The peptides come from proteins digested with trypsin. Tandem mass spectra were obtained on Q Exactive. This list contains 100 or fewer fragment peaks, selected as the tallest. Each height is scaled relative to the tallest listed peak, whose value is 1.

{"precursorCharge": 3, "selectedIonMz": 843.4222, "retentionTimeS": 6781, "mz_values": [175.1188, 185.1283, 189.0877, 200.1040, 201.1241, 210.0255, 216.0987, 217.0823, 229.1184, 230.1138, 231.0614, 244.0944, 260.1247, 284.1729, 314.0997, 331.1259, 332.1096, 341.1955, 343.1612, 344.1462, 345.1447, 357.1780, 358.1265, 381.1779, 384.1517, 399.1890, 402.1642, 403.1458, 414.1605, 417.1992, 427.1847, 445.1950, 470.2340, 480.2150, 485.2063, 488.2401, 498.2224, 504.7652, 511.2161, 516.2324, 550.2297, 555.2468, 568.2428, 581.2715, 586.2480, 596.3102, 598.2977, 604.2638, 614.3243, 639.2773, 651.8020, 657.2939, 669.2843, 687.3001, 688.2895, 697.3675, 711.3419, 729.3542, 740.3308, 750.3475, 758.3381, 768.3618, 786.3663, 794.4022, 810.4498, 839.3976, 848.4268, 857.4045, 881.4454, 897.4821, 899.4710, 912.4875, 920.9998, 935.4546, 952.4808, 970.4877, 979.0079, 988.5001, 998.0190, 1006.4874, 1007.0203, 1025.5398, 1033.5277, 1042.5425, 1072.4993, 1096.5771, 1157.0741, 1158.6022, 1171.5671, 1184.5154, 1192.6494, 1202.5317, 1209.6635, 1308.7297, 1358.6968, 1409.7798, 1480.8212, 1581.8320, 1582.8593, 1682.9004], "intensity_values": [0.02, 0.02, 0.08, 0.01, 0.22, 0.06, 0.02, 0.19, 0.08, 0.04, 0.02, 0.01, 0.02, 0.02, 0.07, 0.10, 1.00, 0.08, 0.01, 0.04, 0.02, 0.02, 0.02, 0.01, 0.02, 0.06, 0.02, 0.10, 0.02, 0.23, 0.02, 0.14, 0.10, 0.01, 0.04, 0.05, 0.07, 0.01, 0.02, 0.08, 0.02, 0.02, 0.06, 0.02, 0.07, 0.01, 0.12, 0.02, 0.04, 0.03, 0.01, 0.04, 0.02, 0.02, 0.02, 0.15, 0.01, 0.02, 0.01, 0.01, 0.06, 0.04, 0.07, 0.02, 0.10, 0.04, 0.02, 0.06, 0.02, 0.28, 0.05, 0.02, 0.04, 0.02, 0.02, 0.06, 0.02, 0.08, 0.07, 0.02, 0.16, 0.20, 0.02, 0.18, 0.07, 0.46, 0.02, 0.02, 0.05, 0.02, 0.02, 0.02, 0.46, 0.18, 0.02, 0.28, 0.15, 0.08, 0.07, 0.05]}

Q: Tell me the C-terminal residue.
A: K, lysine.

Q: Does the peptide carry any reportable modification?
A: Yes, specifically deamidation on N2.

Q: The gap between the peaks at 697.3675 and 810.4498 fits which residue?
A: A gap of 113.0823 fits leucine or isoleucine (L/I), residue mass 113.0841.

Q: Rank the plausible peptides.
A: TN[Deamidated]DIAGDGTTTATVLAQSIVQEGHK
ID confidence: 95%

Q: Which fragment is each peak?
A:
internal IA: 185.1283
a2: 189.0877
internal AQ: 200.1040
internal TV: 201.1241
internal QS: 216.0987
b2: 217.0823
internal DI: 229.1184
internal N[Deamidated]D: 231.0614
internal AGD: 244.0944
internal GTT: 260.1247
y2: 284.1729
b3-H2O: 314.0997
internal GDGT: 331.1259
b3: 332.1096
y3: 341.1955
internal N[Deamidated]DI: 344.1462
internal VQE: 357.1780
a4: 417.1992
b4-H2O: 427.1847
b4: 445.1950
y4: 470.2340
a5: 488.2401
b5-H2O: 498.2224
y9-NH3++: 504.7652
b5: 516.2324
b6-H2O: 555.2468
y5-NH3: 581.2715
y5: 598.2977
b7: 688.2895
y6: 697.3675
y7: 810.4498
y8: 897.4821
y18-NH3++: 912.4875
y18++: 920.9998
y20-H2O++: 998.0190
y20++: 1007.0203
y9: 1025.5398
y21-H2O++: 1033.5277
y21++: 1042.5425
y10: 1096.5771
y11-NH3: 1192.6494
b13-H2O: 1202.5317
y11: 1209.6635
y12: 1308.7297
y13: 1409.7798
y14: 1480.8212
y16: 1682.9004

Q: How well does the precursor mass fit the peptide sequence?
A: Computed m/z 843.4207, giving +1.8 ppm error.

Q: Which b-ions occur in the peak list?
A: b2, b3, b4, b5 and b7.